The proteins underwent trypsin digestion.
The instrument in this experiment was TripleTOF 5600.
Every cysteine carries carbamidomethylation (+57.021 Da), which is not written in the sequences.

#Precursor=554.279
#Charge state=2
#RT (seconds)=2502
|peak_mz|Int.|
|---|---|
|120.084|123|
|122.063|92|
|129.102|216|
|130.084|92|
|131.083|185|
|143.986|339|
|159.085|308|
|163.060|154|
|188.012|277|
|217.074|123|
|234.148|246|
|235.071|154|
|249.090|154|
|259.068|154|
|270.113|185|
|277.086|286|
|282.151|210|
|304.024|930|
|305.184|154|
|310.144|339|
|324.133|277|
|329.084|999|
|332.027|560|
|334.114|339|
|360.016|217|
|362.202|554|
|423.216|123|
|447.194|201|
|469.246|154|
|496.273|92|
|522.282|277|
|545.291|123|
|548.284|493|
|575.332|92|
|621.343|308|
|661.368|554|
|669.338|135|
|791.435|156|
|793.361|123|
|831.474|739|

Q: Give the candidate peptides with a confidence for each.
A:
* M(+15.99)EGLLWGASK, very high, 99%

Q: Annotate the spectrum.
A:
  129.102 y1-H2O
  130.084 y1-NH3
  234.148 y2
  249.090 a2
  277.086 b2
  305.184 y3
  362.202 y4
  447.194 b4
  522.282 precursor-CH4SO++
  548.284 y5
  661.368 y6
  831.474 y8

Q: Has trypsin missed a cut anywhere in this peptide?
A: No missed sites.

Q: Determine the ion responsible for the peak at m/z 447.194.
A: m/z 447.194 is assigned as b4, that is, the first 4 residues (MEGL), charge 1+.